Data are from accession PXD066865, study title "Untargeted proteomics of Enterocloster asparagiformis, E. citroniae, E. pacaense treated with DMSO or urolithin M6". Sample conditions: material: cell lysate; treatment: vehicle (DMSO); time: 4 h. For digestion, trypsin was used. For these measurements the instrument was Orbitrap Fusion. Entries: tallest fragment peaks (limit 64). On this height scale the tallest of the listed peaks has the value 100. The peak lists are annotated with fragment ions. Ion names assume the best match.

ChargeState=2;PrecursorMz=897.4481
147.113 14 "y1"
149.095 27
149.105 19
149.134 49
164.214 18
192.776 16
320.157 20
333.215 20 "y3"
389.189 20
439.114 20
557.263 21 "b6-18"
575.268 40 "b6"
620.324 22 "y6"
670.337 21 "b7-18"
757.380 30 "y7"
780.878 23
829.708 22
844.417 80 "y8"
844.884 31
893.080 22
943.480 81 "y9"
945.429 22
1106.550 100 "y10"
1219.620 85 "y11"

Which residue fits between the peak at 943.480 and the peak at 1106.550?
The step is 163.070; tyrosine (Y) has residue mass 163.063 and matches it.

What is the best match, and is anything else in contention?
* DSGTTLLYVSHSAESVK [99%]

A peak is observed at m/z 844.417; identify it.
The peak at m/z 844.417 is assigned to y8, which represents the last 8 residues (SHSAESVK), charge 1+.

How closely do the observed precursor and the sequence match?
Computed m/z 897.4494, giving -1.5 ppm error.

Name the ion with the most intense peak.
The ion observed at m/z 1106.550 is y10. It represents the last 10 residues (YVSHSAESVK), charge 1+.

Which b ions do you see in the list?
b6.